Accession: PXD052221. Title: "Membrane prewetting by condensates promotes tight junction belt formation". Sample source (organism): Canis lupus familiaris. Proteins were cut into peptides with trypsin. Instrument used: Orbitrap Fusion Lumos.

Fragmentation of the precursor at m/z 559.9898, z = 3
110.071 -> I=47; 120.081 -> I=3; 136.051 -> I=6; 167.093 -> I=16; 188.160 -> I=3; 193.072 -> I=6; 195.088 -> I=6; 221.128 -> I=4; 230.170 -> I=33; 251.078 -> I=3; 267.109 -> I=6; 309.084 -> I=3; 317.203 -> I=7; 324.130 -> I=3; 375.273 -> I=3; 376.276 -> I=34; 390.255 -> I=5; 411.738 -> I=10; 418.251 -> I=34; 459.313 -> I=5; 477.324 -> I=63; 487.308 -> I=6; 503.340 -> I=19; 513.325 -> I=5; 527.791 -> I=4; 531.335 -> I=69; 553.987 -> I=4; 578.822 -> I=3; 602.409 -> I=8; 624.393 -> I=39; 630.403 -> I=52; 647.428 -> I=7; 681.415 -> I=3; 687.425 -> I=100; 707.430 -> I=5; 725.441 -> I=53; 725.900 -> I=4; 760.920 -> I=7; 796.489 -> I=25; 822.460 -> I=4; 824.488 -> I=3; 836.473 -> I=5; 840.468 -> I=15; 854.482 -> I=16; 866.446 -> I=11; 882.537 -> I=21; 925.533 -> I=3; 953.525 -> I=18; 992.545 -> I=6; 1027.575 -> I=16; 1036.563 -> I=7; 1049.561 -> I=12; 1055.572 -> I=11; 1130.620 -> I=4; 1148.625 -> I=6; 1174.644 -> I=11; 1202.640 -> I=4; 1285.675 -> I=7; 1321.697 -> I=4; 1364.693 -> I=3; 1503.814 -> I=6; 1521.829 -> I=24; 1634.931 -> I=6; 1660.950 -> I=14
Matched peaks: no ion series assigned
Hits: unassigned